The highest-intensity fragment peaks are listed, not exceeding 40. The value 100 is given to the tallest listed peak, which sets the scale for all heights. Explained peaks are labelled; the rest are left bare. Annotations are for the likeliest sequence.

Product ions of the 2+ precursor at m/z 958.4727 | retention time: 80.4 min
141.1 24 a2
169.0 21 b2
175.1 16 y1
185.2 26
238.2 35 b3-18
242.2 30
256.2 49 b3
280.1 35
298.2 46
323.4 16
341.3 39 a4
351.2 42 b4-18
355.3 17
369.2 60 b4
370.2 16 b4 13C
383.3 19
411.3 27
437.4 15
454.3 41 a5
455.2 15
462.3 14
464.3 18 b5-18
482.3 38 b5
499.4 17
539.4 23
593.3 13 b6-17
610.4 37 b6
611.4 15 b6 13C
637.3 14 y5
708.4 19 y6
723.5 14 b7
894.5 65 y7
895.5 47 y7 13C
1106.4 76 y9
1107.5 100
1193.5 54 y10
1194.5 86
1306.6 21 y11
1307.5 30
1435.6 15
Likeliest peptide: APSLLQLSPDWATNSC(+57.02)R (firm)
Modified residues: carbamidomethylation on C16
Cleavages seen: 11 of 16
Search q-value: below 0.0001
Order not shown by the fragments: A1-P2, P9-D10, T13-C16

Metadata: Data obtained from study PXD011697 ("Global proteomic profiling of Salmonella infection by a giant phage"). Taxonomy: Salmonella phage SPN3US. Conditions of this sample: material: cells; medium: M9CA medium with glucose. The peptides result from digestion with trypsin. The instrument in this experiment was Orbitrap Fusion Lumos. MS2 resolution: low (0.5 m/z tolerance).